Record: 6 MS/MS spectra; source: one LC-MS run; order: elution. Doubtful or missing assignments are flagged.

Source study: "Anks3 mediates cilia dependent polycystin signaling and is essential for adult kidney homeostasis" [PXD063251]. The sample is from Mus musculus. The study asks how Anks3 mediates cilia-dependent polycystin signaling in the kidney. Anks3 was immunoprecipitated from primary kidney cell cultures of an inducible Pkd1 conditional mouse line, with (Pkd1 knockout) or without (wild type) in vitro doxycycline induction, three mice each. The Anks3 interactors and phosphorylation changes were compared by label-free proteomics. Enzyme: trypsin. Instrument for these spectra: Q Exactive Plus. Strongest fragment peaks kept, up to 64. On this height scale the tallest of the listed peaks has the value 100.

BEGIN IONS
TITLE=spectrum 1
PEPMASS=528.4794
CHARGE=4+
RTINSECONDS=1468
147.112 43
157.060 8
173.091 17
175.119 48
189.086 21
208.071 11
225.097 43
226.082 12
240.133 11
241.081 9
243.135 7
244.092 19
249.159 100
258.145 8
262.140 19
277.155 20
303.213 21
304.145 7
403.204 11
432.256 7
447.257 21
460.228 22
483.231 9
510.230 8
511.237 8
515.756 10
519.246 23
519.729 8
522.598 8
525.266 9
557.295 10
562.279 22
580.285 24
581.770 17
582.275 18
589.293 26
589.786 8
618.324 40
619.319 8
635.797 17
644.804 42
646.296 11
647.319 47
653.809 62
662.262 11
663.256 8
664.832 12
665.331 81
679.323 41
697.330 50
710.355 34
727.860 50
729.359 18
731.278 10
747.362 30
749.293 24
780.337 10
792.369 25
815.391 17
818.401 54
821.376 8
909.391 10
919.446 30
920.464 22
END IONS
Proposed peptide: RM(ox)QN(deam)DSAENETAEGEEKR (moderate, 75%) / RM(ox)Q(deam)NDSAENETAEGEEKR (very weak, 20%)
Taxon: Mus musculus
Marked peaks for the leading candidate: y1+ at 175.119, y2+ at 303.213, b2+ at 304.145, y3+ at 432.256, y8++ at 460.228, b4-CH4SO+ at 483.231, y10++ at 581.770, y10++ 13C at 582.275, y5+ at 618.324, y11++ at 646.296, b5+ at 662.262, y6-H2O+ at 729.359, b6-H2O+ at 731.278, y6+ at 747.362, b6+ at 749.293, y7+ at 818.401, y8+ at 919.446

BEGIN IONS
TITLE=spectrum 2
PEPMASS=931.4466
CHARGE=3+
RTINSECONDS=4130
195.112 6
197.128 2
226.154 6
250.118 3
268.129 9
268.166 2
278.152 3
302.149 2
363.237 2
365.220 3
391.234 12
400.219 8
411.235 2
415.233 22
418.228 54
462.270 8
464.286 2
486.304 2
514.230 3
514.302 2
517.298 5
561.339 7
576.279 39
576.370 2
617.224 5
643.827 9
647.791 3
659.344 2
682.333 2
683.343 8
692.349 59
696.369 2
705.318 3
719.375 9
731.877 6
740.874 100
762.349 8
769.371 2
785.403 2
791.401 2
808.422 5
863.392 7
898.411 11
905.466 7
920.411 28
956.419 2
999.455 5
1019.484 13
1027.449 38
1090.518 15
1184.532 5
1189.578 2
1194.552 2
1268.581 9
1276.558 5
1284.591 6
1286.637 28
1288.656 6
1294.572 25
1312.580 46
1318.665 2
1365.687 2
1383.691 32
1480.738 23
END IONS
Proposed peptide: AGGPK(me)PC(cam)SEEPSTPPPVAVGTGEPGGSMK (moderate, 65%) / AGGPKPC(cam)SE(me)EPSTPPPVAVGTGEPGGSMK (very weak, 10%)
Marked peaks for the leading candidate: int(PP) at 195.112, int(PV) at 197.128, int(PVA) at 268.166, y2+ at 278.152, int(PPVA) at 365.220, int(PPPV) at 391.234, int(PPPVA) at 462.270, int(PPVAV) at 464.286, b10++ at 514.230, int(PPPVAV) at 561.339, y6+ at 576.279, y14++ at 643.827, b13-H2O++ at 647.791, b7+ at 682.333, y15-H2O++ at 683.343, y15++ at 692.349, y7+ at 705.318, y16-H2O++ at 731.877, y16++ at 740.874, y8+ at 762.349, b8+ at 769.371, y17++ at 791.401, y9+ at 863.392, b9+ at 898.411, y10+ at 920.411, a10+ at 999.455, y11+ at 1019.484, b10+ at 1027.449, y12+ at 1090.518, y24++ at 1184.532, y13+ at 1189.578, a13+ at 1284.591, y14+ at 1286.637, b13-H2O+ at 1294.572, b13+ at 1312.580, y15-H2O+ at 1365.687, y15+ at 1383.691, y16+ at 1480.738

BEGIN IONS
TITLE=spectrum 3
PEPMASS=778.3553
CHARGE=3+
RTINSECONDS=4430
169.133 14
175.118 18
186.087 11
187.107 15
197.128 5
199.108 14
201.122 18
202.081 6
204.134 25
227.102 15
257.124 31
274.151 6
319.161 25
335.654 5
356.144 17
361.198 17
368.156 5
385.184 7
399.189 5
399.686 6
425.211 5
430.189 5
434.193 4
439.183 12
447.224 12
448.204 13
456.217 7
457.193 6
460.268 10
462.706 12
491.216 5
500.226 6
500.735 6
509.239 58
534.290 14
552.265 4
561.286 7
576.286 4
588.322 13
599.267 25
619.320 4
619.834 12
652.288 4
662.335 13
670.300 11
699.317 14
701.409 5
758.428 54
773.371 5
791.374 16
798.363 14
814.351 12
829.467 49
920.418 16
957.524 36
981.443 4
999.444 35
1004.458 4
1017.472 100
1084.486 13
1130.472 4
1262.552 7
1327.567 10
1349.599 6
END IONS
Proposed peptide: SVPVDSAEAQSGGMPEETLEN(deam)GK (very strong, 99%)
Intensity explained: 40%
Taxon: Mus musculus
Marked peaks: b2+ at 187.107, int(SGG) at 202.081, y2+ at 204.134, y3+ at 319.161, int(PEE) at 356.144, int(PVDS) at 399.189, y4-H2O+ at 430.189, y4+ at 448.204, int(PEET) at 457.193, y9++ at 509.239, y5+ at 561.286, int(PVDSAE) at 599.267, y6+ at 662.335, int(PEETLE) at 699.317, y7-H2O+ at 773.371, y7+ at 791.374, y8+ at 920.418, y9+ at 1017.472, y12+ at 1262.552

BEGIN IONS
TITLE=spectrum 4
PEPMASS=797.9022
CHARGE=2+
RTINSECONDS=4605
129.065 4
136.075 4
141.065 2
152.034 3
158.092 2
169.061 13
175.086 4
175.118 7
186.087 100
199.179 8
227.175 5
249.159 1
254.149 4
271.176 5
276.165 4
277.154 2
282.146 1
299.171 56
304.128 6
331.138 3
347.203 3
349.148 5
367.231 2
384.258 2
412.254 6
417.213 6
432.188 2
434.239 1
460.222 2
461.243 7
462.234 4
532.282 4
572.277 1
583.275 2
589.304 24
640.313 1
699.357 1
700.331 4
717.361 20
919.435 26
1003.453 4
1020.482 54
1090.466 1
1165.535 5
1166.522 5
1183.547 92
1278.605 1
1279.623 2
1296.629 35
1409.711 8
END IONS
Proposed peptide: GQIIYTW(ox)QGANATR (strong, 90%)
Intensity explained: 93%
Taxon: Mus musculus
Marked peaks: int(GA) at 129.065, immonium Y at 136.075, a2+ at 158.092, b2-NH3+ at 169.061, y1+ at 175.118, b2+ at 186.087, int(II-CO) at 199.179, int(II) at 227.175, int(IY-CO) at 249.159, a3+ at 271.176, y2+ at 276.165, int(IY) at 277.154, b3-NH3+ at 282.146, b3+ at 299.171, int(TW(ox)) at 304.128, int(W(ox)Q) at 331.138, y3+ at 347.203, a4+ at 384.258, b4+ at 412.254, int(TW(ox)Q) at 432.188, y8++ at 460.222, y4+ at 461.243, y5+ at 532.282, y6-NH3+ at 572.277, y10-H2O++ at 583.275, y6+ at 589.304, y7-H2O+ at 699.357, y7-NH3+ at 700.331, y7+ at 717.361, y8+ at 919.435, y9-NH3+ at 1003.453, y9+ at 1020.482, y10-H2O+ at 1165.535, y10-NH3+ at 1166.522, y10+ at 1183.547, y11+ at 1296.629, y12+ at 1409.711

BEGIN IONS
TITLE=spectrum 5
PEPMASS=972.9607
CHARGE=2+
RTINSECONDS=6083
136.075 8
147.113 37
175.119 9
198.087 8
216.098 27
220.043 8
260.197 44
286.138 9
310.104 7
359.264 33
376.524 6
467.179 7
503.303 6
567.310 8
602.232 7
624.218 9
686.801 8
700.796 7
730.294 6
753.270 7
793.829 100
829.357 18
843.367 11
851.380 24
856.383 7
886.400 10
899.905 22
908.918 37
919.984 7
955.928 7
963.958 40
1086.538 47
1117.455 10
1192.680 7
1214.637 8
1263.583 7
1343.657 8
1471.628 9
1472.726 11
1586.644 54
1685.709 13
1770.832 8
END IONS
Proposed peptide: GASQEEEKGAEYVADVLK with a sodium ion in place of a proton (+21.982 Da) (unlocalised) (strong, 90%)
Taxon: Mus musculus
Marked peaks: immonium Y at 136.075, y1+ at 147.113, b3-H2O+ at 198.087, b3+ at 216.098, y2+ at 260.197, y3+ at 359.264, y5+ at 567.310, b6+ at 602.232, b15++ at 793.829, b16++ at 843.367, b17++ at 899.905, y16++ at 908.918, p-H2O++ at 963.958, y10+ at 1086.538, y11+ at 1214.637, y12+ at 1343.657, y13+ at 1472.726, b15+ at 1586.644, b16+ at 1685.709

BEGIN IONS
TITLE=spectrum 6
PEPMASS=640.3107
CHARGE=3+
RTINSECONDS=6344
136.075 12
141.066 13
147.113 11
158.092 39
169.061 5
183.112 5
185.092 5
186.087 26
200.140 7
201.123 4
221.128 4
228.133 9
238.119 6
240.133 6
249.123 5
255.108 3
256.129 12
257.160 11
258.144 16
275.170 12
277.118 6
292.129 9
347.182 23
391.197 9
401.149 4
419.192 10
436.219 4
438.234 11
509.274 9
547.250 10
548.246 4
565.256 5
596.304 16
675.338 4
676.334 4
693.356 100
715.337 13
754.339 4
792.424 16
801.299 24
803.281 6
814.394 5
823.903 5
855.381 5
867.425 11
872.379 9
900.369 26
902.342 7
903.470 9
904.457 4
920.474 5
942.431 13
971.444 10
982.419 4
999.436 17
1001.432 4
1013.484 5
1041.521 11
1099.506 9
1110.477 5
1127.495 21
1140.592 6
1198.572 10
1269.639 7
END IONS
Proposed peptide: NASTFEEVVQVPSAYQK, carrying a sodium ion in place of a proton (+21.982 Da) at an undetermined site (strong, 90%)
Taxon: Mus musculus
Marked peaks: immonium Y at 136.075, y1+ at 147.113, a2+ at 158.092, b2-NH3+ at 169.061, int(PS) at 185.092, b2+ at 186.087, int(VQ-CO) at 200.140, int(TF-CO) at 221.128, int(VQ) at 228.133, int(PSA-H2O) at 238.119, int(TF) at 249.123, b3-H2O+ at 255.108, int(PSA) at 256.129, y2-H2O+ at 257.160, y2-NH3+ at 258.144, y2+ at 275.170, int(FE) at 277.118, int(YQ) at 292.129, y6++ at 347.182, int(PSAY) at 419.192, y3+ at 438.234, y4+ at 509.274, int(PSAYQ) at 547.250, y5+ at 596.304, y6-H2O+ at 675.338, y6-NH3+ at 676.334, y6+ at 693.356, y7+ at 792.424, b7+ at 801.299, y14++ at 823.903, y15++ at 867.425, a8+ at 872.379, b8+ at 900.369, y8+ at 920.474, a9+ at 971.444, b9-NH3+ at 982.419, b9+ at 999.436, a10+ at 1099.506, b10-NH3+ at 1110.477, b10+ at 1127.495, y11+ at 1269.639